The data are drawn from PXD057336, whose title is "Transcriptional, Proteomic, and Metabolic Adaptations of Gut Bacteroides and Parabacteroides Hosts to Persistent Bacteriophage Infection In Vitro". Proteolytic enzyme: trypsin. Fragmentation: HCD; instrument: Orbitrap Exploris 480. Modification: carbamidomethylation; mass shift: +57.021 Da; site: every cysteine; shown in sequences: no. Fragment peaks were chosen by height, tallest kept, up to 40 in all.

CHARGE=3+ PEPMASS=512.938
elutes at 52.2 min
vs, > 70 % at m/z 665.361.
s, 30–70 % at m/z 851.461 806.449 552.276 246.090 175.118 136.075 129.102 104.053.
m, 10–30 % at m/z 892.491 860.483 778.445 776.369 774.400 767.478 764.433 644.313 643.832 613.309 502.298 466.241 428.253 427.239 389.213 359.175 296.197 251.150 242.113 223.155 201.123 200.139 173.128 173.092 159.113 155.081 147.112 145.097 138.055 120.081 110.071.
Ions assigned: 175.118 y1 +R, 860.483 y7, 643.832 y11++, 251.150 b2 +HL, 200.139 y3-NH3++, 223.155 a2, 110.071 imm H
Best match: HLPDDVSEEVKIR
Assignment confidence: highly likely
Formula: C66H109N19O23 | Calculated monoisotopic mass: 1535.7944 Da | Explained intensity: 15% | Bond coverage: 3 of 12 | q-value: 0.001 | Species: Bacteroides intestinalis | Measured neutral mass: 1535.792 Da | Order not shown by the fragments: H1-L2, P3-V6, S7-I12
Likely co-fragmented peptide: ATSVYLVDR [z=2] - 173.092 b2, 389.213 y3, 502.298 y4, 665.361 y5, 764.433 y6, 851.461 y7